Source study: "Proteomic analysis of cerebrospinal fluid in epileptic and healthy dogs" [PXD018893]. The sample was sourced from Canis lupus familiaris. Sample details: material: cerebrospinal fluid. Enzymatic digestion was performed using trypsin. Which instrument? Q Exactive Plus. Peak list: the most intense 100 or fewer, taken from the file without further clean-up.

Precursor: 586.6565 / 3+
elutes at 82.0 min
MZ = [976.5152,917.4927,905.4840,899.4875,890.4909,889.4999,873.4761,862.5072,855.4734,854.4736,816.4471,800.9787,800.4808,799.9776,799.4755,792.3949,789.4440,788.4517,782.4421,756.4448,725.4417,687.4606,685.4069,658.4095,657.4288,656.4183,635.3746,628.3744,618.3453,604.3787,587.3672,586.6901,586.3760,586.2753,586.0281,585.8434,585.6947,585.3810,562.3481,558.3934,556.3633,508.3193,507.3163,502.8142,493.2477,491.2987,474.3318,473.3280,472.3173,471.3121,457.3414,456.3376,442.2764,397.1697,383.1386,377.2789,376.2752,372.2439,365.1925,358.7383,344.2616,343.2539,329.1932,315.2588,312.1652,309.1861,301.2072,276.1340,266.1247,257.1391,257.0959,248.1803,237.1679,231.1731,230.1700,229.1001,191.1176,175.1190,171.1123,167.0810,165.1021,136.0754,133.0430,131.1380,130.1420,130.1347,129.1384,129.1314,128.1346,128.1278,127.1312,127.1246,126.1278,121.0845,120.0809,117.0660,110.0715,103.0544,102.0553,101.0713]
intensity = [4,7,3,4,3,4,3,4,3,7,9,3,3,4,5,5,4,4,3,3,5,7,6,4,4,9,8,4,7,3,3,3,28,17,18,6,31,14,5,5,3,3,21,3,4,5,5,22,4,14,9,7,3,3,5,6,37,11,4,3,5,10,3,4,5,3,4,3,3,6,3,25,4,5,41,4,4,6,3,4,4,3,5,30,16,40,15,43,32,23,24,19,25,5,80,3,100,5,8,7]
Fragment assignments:
ion	m/z
y1	376.2752
y2	507.3163
y3	635.3746
y4	782.4421
b3	365.1925
b4	493.2477
b7	792.3949
b8	905.4840
b9	976.5152
y3-NH3	618.3453
Imm-Q	101.0713
Imm-E	102.0553
Imm-H	110.0715
Imm-F	120.0809
tag ion	230.1700
tag reporter	126.1278
tag reporter	127.1246
tag reporter	127.1312
tag reporter	128.1278
tag reporter	128.1346
tag reporter	129.1314
tag reporter	129.1384
tag reporter	130.1347
tag reporter	130.1420
tag reporter	131.1380
Imm-F isotope	121.0845
tag ion isotope	231.1731
y1 isotope	377.2789
y2 isotope	508.3193
Best hit: LNHQLEGLAFQMK[+229.1629]
Est. probability: 99%
Molecular formula: C76[13C]4H129N20[15N]O21S | Calculated monoisotopic mass: 1756.9497 Da | Backbone bonds with an ion: 8 of 12 | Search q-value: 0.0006 | Protein match: Apolipoprotein A-IV (APOA4, E2RE76) | Position in protein: 228-240 | Observed mass: 1756.948 Da | Order not shown by the fragments: L1-H3, L5-G7